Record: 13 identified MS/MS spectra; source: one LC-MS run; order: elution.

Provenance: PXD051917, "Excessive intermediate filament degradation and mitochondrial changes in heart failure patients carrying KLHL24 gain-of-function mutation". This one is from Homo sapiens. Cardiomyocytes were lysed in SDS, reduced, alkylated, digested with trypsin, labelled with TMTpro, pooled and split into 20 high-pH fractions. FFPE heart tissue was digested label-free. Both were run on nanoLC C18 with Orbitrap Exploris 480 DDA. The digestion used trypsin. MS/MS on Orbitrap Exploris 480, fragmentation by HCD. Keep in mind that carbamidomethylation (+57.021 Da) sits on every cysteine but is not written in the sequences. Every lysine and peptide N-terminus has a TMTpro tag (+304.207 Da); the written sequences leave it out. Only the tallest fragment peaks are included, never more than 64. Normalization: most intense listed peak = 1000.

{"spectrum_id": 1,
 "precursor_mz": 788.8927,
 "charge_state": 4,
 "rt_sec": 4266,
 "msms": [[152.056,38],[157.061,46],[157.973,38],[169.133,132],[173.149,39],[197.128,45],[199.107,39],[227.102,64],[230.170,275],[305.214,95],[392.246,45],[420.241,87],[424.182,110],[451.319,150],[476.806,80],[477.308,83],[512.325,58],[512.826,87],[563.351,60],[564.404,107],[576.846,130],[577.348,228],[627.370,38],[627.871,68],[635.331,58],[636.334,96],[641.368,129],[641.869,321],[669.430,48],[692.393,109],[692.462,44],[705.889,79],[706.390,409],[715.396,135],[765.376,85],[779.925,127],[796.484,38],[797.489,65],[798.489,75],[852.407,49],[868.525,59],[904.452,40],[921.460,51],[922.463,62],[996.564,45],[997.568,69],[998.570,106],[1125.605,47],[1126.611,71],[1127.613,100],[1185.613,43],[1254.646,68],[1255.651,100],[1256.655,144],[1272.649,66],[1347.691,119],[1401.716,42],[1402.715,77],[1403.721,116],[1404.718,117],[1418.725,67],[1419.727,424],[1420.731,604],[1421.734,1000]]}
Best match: MAEESSSSSSSSSPTAATSQQQQLK
Confidence: 0.90
Annotated peaks:
451.319 y(1)
564.404 y(2)
692.462 y(3)
636.334 b(3)
765.376 b(4)
852.407 b(5)
305.214 intact tag

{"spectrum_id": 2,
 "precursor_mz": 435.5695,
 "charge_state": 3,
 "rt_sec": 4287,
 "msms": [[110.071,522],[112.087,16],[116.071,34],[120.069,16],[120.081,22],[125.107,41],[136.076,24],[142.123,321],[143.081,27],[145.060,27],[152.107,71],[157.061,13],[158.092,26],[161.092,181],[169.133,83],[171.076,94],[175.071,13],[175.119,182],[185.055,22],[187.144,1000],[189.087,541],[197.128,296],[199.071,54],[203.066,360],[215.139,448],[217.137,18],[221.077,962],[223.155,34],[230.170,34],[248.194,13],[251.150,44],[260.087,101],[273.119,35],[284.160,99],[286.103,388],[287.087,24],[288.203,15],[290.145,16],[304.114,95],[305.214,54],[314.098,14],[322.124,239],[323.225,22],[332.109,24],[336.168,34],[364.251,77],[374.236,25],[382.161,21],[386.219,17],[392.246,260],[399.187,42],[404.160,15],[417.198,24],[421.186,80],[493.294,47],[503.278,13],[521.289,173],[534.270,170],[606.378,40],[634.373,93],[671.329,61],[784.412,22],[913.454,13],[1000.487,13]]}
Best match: SELHLMDR
Confidence: 0.99
Annotated peaks:
175.119 y(1)
290.145 y(2)
421.186 y(3)
534.270 y(4)
671.329 y(5)
336.168 y(5)²⁺
784.412 y(6)
913.454 y(7)
392.246 b(1)
521.289 b(2)
634.373 b(3)
386.219 b(4)²⁺
158.092 y(1)-NH3
273.119 y(2)-NH3
404.160 y(3)-NH3
503.278 b(2)-H2O
364.251 a(1)
493.294 a(2)
606.378 a(3)
110.071 Imm-H
112.087 Imm-R-NH3
305.214 intact tag

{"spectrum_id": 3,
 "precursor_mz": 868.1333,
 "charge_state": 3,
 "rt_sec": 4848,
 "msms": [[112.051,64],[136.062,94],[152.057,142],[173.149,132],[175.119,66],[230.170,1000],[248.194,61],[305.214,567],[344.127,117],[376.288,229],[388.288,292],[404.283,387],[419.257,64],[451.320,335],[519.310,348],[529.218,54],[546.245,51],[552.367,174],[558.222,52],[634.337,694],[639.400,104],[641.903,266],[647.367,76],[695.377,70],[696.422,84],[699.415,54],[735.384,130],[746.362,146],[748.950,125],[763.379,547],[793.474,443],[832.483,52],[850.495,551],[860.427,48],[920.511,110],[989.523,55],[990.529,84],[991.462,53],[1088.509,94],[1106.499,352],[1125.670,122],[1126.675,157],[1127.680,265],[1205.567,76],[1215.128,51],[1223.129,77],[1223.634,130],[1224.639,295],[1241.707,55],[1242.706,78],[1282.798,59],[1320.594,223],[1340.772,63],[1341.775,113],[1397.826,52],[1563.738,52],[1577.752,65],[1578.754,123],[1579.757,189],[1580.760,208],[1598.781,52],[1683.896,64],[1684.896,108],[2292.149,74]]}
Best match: VDDEPMDVDKGPGSTK
Confidence: 0.99
Annotated peaks:
451.320 y(1)
552.367 y(2)
639.400 y(3)
696.422 y(4)
793.474 y(5)
850.495 y(6)
1282.798 y(7)
641.903 y(7)²⁺
1397.826 y(8)
699.415 y(8)²⁺
748.950 y(9)²⁺
920.511 y(12)²⁺
404.283 b(1)
519.310 b(2)
634.337 b(3)
763.379 b(4)
860.427 b(5)
1106.499 b(7)
1205.567 b(8)
1320.594 b(9)
832.483 y(6)-H2O
376.288 a(1)
735.384 a(4)
344.127 internal-PMD
558.222 internal-PMDVD
990.529 internal-PMDVDK
305.214 intact tag
Apparently also in the isolation window: NIDINDVTPNCR (2+, m/z 867.94): y(1) 175.119, y(4) 546.245, b(3) 647.367, y(6) 746.362, b(6) 989.523, y(9) 1088.509

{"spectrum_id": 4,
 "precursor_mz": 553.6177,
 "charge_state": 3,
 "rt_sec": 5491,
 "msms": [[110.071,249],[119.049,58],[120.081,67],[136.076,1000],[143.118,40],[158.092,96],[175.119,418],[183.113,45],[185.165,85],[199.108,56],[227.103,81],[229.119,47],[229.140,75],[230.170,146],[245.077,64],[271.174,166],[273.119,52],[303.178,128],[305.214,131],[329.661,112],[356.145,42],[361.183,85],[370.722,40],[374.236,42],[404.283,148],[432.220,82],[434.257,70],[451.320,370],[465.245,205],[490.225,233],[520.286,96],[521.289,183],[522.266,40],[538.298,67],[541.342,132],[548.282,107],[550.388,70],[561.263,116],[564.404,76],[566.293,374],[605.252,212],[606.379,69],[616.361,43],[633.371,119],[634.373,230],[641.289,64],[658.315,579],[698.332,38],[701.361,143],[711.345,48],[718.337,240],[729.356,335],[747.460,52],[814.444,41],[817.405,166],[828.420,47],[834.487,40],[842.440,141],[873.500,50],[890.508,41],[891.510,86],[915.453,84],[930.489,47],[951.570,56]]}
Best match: CTYLVLDEADR
Confidence: 0.99
Annotated peaks:
175.119 y(1)
361.183 y(3)
490.225 y(4)
605.252 y(5)
718.337 y(6)
817.405 y(7)
930.489 y(8)
465.245 b(1)
566.293 b(2)
729.356 b(3)
842.440 b(4)
158.092 y(1)-NH3
273.119 y(2)-NH3
548.282 b(2)-H2O
711.345 b(3)-H2O
538.298 a(2)
701.361 a(3)
814.444 a(4)
229.119 internal-LD
245.077 internal-DE
136.076 Imm-Y
305.214 intact tag

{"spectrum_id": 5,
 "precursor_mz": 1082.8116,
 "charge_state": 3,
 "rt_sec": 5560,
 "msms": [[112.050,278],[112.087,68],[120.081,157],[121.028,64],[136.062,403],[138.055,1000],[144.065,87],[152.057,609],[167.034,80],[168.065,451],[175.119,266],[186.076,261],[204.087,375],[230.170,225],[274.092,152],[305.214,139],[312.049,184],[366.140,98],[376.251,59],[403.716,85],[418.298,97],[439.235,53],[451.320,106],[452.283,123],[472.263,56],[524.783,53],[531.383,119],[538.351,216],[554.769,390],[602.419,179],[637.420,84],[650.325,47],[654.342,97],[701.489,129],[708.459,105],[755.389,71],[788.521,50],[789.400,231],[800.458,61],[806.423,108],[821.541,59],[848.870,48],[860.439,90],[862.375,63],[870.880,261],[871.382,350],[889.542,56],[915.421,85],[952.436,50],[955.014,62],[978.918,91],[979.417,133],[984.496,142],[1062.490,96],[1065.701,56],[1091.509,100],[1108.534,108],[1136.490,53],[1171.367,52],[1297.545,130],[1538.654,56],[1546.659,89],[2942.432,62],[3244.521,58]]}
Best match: FSDTCFLDTDGQATCDACAPGYTGRR
Confidence: 0.90
Annotated peaks:
175.119 y(1)
806.423 y(7)
403.716 y(7)²⁺
439.235 y(8)²⁺
1108.534 y(10)
554.769 y(10)²⁺
870.880 y(16)²⁺
978.918 y(18)²⁺
452.283 b(1)
654.342 b(3)
755.389 b(4)
915.421 b(5)
1062.490 b(6)
472.263 y(4)-NH3
789.400 y(7)-NH3
860.439 y(8)-NH3
1091.509 y(10)-NH3
1538.654 y(14)-NH3
862.375 y(16)-NH3²⁺
112.087 Imm-R-NH3
120.081 Imm-F
305.214 intact tag
871.382 y(16)²⁺ isotope
979.417 y(18)²⁺ isotope

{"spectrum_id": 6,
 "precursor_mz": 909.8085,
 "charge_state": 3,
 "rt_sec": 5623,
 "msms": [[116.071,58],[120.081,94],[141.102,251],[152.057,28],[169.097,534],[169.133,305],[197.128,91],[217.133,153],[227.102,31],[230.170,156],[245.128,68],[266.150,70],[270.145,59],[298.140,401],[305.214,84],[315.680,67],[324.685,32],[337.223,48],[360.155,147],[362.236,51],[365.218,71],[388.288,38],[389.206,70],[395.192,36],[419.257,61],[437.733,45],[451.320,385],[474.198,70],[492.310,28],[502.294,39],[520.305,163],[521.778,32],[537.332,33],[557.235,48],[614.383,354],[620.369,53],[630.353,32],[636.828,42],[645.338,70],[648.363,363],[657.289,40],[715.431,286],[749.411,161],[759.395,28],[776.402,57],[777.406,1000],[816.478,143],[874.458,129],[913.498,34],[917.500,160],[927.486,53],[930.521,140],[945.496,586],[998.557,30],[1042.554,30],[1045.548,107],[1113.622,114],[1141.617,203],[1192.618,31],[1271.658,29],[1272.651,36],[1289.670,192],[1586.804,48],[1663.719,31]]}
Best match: GGTQEPAPVPAEPFDNTTYK
Confidence: 0.99
Annotated peaks:
451.320 y(1)
614.383 y(2)
715.431 y(3)
816.478 y(4)
930.521 y(5)
1045.548 y(6)
1192.618 y(7)
1289.670 y(8)
645.338 y(8)²⁺
1586.804 y(11)
927.486 y(14)²⁺
362.236 b(1)
419.257 b(2)
520.305 b(3)
648.363 b(4)
777.406 b(5)
874.458 b(6)
945.496 b(7)
1042.554 b(8)
1141.617 b(9)
913.498 y(5)-NH3
1271.658 y(8)-H2O
1272.651 y(8)-NH3
636.828 y(8)-NH3²⁺
502.294 b(3)-H2O
630.353 b(4)-H2O
759.395 b(5)-H2O
492.310 a(3)
620.369 a(4)
749.411 a(5)
917.500 a(7)
1113.622 a(9)
141.102 internal-PA-CO
169.097 internal-PA
169.133 internal-PV-CO
197.128 internal-PV
217.133 internal-PF-CO
227.102 internal-EP
245.128 internal-PF
266.150 internal-PAP
298.140 internal-EPA
360.155 internal-PFD
365.218 internal-PAPV
395.192 internal-EPAP
474.198 internal-PFDN
657.289 internal-PAEPFD
120.081 Imm-F
305.214 intact tag

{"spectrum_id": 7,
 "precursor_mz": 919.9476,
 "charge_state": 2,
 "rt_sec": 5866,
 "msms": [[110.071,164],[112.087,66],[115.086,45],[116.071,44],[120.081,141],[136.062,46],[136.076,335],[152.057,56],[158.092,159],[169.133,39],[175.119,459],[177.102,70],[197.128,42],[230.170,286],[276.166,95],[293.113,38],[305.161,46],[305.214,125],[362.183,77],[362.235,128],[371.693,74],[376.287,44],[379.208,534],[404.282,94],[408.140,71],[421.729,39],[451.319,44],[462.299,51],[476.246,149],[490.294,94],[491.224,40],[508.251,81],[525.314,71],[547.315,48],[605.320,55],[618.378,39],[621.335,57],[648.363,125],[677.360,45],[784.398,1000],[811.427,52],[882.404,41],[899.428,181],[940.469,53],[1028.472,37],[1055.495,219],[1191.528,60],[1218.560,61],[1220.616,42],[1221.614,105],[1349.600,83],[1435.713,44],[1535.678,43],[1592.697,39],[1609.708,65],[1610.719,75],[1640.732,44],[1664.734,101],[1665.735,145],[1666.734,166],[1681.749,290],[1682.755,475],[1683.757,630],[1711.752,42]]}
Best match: GQGTYEDYLEGFR
Confidence: 0.99
Annotated peaks:
175.119 y(1)
379.208 y(3)
508.251 y(4)
621.335 y(5)
784.398 y(6)
899.428 y(7)
1028.472 y(8)
1191.528 y(9)
1349.600 y(11)
362.235 b(1)
490.294 b(2)
547.315 b(3)
648.363 b(4)
811.427 b(5)
940.469 b(6)
1055.495 b(7)
1218.560 b(8)
158.092 y(1)-NH3
305.161 y(2)-NH3
362.183 y(3)-NH3
491.224 y(4)-NH3
882.404 y(7)-NH3
462.299 a(2)
293.113 internal-YE
408.140 internal-YED
112.087 Imm-R-NH3
120.081 Imm-F
136.076 Imm-Y
305.214 intact tag

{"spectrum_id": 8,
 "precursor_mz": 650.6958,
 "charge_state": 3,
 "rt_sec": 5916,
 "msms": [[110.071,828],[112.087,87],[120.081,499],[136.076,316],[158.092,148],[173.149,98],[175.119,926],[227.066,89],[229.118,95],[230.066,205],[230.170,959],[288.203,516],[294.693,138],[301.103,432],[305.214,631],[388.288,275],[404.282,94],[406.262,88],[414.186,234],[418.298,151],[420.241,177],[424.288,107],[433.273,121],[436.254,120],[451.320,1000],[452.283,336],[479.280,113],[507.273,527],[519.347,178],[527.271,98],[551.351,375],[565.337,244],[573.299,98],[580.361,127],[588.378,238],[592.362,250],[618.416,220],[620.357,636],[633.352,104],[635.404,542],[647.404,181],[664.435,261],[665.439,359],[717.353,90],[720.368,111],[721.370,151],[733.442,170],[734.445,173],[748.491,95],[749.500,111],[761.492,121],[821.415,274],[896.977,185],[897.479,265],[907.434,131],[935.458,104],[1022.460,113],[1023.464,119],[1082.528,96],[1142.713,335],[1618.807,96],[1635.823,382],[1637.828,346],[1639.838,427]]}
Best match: MKFNPFVTSDR
Confidence: 0.90
Annotated peaks:
175.119 y(1)
821.415 y(7)
935.458 y(8)
1082.528 y(9)
436.254 b(1)
565.337 b(4)²⁺
158.092 y(1)-NH3
112.087 Imm-R-NH3
120.081 Imm-F
305.214 intact tag

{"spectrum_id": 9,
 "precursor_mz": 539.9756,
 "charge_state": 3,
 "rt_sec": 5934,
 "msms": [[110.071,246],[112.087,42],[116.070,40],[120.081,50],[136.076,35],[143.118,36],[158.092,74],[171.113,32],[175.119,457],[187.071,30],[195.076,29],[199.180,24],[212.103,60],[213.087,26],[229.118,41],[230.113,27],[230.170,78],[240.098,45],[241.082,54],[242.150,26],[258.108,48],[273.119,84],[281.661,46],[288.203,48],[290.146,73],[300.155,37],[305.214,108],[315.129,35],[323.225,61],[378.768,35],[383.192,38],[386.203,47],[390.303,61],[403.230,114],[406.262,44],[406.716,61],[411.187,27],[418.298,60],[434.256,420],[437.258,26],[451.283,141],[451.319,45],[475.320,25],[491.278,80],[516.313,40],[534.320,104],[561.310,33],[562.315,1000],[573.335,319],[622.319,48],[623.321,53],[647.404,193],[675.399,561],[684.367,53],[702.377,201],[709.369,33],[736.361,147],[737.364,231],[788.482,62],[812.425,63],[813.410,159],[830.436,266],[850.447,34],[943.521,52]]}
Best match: EQLIQEGLLDR
Confidence: 0.99
Annotated peaks:
175.119 y(1)
290.146 y(2)
403.230 y(3)
516.313 y(4)
573.335 y(5)
702.377 y(6)
830.436 y(7)
943.521 y(8)
434.256 b(1)
562.315 b(2)
675.399 b(3)
788.482 b(4)
158.092 y(1)-NH3
273.119 y(2)-NH3
386.203 y(3)-NH3
684.367 y(6)-H2O
812.425 y(7)-H2O
813.410 y(7)-NH3
406.716 y(7)-H2O²⁺
406.262 a(1)
534.320 a(2)
647.404 a(3)
143.118 internal-GL-CO
171.113 internal-GL
187.071 internal-EG
229.118 internal-LD
230.113 internal-QE-CO
240.098 internal-QE-H2O
242.150 internal-QL
258.108 internal-QE
300.155 internal-EGL
315.129 internal-QEG
112.087 Imm-R-NH3
305.214 intact tag

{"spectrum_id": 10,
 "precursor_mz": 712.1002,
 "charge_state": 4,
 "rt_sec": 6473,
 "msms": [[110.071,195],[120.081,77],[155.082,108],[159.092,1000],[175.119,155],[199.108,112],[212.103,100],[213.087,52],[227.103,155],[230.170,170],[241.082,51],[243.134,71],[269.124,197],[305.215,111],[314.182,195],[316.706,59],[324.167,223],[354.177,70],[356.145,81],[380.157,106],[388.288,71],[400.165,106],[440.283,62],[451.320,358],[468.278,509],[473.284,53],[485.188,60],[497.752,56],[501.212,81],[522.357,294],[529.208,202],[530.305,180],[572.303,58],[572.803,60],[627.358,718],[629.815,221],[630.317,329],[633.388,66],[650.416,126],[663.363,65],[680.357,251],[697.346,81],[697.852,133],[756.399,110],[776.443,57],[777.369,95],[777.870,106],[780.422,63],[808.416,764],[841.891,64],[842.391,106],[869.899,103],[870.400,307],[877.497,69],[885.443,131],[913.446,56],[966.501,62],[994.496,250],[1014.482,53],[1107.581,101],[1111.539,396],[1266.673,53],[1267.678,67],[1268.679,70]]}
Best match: YPDQWIVPGGGMEPEEEPGGAAVR
Confidence: 0.99
Annotated peaks:
175.119 y(1)
473.284 y(5)
530.305 y(6)
627.358 y(7)
314.182 y(7)²⁺
756.399 y(8)
885.443 y(9)
1014.482 y(10)
1111.539 y(11)
869.899 y(18)²⁺
468.278 b(1)
680.357 b(3)
808.416 b(4)
994.496 b(5)
1107.581 b(6)
440.283 a(1)
780.422 a(4)
966.501 a(5)
155.082 internal-PG
199.108 internal-EP-CO
212.103 internal-PGG
213.087 internal-PD
227.103 internal-EP
269.124 internal-PGGG
354.177 internal-PGGAA
356.145 internal-EPE
400.165 internal-PGGGM
485.188 internal-EPEE
529.208 internal-PGGGME
159.092 Imm-W
305.215 intact tag
Apparently also in the isolation window: GATELTHEDYMEGILEVQAK (4+, m/z 711.37): y(1) 451.320, y(2) 522.357, y(3) 650.416, b(4) 663.363, b(5) 776.443, b(6) 877.497

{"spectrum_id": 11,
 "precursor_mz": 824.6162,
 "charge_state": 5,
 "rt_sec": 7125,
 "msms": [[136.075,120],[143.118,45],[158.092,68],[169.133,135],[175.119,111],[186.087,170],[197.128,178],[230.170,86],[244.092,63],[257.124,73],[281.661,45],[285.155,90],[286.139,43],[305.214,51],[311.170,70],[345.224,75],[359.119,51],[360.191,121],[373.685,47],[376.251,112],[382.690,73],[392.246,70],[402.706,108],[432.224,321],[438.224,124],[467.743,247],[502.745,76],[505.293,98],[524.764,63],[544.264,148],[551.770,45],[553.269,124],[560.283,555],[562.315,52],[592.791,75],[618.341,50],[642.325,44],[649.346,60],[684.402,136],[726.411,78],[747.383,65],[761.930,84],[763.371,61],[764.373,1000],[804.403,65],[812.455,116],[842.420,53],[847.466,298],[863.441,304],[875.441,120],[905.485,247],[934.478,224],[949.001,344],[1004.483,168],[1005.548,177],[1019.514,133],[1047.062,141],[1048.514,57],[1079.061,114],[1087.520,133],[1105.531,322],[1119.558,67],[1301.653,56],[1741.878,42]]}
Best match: AEGSDVANAVLDGADCIM[Oxidation]LSGETAKGDYPLEAVR
Confidence: 0.99
Annotated peaks:
175.119 y(1)
345.224 y(3)
684.402 y(6)
847.466 y(7)
1019.514 y(9)
726.411 y(10)²⁺
761.930 y(11)²⁺
812.455 y(12)²⁺
905.485 y(14)²⁺
949.001 y(15)²⁺
1005.548 y(16)²⁺
1079.061 y(17)²⁺
376.251 b(1)
505.293 b(2)
562.315 b(3)
649.346 b(4)
764.373 b(5)
863.441 b(6)
934.478 b(7)
1048.514 b(8)
1119.558 b(9)
158.092 y(1)-NH3
1047.062 y(17)-CH4SO²⁺
186.087 internal-AN
244.092 internal-DGA
257.124 internal-ANA
285.155 internal-VAN
286.139 internal-DVA
359.119 internal-DGAD
136.075 Imm-Y
305.214 intact tag

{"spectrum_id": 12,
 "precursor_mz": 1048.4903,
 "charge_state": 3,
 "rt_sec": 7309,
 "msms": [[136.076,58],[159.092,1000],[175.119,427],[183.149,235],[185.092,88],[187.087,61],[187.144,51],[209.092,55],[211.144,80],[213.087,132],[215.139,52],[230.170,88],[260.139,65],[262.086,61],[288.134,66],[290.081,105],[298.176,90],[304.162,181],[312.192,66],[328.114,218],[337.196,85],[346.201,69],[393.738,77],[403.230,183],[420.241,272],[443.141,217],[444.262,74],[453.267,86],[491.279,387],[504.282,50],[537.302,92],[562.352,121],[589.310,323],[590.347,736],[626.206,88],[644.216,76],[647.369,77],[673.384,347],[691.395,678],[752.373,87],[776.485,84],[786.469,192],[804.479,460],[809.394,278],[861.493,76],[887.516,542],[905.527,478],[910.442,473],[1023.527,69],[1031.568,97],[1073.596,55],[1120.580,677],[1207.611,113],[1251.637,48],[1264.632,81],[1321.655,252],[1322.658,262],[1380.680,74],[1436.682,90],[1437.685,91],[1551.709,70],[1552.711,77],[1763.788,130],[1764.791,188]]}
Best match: DAVTLTWCEPDDDGGSPITGYWVER
Confidence: 0.99
Annotated peaks:
175.119 y(1)
304.162 y(2)
403.230 y(3)
589.310 y(4)
752.373 y(5)
809.394 y(6)
910.442 y(7)
1023.527 y(8)
1120.580 y(9)
1207.611 y(10)
1264.632 y(11)
1321.655 y(12)
1436.682 y(13)
1551.709 y(14)
1763.788 y(16)
420.241 b(1)
491.279 b(2)
590.347 b(3)
691.395 b(4)
804.479 b(5)
905.527 b(6)
1251.637 b(8)
1380.680 b(9)
673.384 b(4)-H2O
786.469 b(5)-H2O
887.516 b(6)-H2O
1073.596 b(7)-H2O
562.352 a(3)
776.485 a(5)
183.149 internal-PI-CO
185.092 internal-SP
187.144 internal-TL-CO
211.144 internal-PI
213.087 internal-PD
215.139 internal-TL
260.139 internal-TW-CO
262.086 internal-CE-CO
288.134 internal-TW
290.081 internal-CE
298.176 internal-SPI
312.192 internal-PIT
328.114 internal-PDD
443.141 internal-PDDD
136.076 Imm-Y
159.092 Imm-W
1322.658 y(12) isotope
1437.685 y(13) isotope
1552.711 y(14) isotope
1764.791 y(16) isotope

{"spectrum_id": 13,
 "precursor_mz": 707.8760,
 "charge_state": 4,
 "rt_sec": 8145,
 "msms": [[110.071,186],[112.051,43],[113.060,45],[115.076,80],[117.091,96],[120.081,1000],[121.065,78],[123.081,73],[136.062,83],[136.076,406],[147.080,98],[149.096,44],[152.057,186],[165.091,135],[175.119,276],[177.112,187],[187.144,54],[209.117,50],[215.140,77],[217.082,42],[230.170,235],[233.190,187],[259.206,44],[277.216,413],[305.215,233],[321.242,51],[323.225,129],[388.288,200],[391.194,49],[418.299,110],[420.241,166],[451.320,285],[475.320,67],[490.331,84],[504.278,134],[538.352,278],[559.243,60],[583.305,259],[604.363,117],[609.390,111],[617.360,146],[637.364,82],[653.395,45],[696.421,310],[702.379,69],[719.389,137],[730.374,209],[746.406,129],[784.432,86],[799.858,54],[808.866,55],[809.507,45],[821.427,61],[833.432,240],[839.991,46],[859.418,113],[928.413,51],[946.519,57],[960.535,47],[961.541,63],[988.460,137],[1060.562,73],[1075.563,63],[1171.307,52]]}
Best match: DYFEEYGKIDTIEIITDR
Confidence: 0.99
Annotated peaks:
175.119 y(1)
391.194 y(3)
504.278 y(4)
617.360 y(5)
746.406 y(6)
960.535 y(8)
1075.563 y(9)
420.241 b(1)
583.305 b(2)
730.374 b(3)
859.418 b(4)
988.460 b(5)
702.379 a(3)
653.395 internal-YGK
120.081 Imm-F
136.076 Imm-Y
305.215 intact tag